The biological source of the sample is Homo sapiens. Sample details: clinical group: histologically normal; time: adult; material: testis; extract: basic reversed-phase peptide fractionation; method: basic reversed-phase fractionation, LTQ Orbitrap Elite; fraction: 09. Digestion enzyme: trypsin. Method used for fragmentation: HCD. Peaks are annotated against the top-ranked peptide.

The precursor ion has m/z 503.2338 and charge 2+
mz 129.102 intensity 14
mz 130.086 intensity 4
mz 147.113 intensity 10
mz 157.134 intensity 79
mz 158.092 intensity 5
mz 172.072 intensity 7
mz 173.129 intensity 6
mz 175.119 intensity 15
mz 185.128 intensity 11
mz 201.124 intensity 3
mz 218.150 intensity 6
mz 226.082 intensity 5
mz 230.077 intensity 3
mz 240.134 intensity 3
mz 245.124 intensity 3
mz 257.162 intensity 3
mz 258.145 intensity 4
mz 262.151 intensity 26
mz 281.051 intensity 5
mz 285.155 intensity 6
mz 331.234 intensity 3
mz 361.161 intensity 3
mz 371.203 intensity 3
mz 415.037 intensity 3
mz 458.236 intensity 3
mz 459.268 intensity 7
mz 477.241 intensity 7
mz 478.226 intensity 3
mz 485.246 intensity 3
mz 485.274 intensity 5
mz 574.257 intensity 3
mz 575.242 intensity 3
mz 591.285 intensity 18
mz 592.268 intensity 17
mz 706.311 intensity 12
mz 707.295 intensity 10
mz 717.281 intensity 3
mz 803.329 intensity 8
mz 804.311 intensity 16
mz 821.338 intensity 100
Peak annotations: 157.134 -> a2, 158.092 -> y1-NH3, 175.119 -> y1, 185.128 -> b2, 230.077 -> ND internal, 245.124 -> y2-NH3, 262.151 -> y2, 478.226 -> y4, 574.257 -> y5-H2O, 575.242 -> y5-NH3, 592.268 -> y5, 707.295 -> y6, 803.329 -> y7-H2O, 804.311 -> y7-NH3, 821.338 -> y7
Matches: {"AINDNTN(deam)SR": "moderate, 70%", "AINDN(deam)TNSR": "very weak, 20%"}
The peaks do not settle the modification site.
Protein match: Transmembrane emp24 domain-containing protein 2 (TMED2, Q15363); Protein positions: 160-168; Organism: Homo sapiens; Measured neutral mass: 1004.453 Da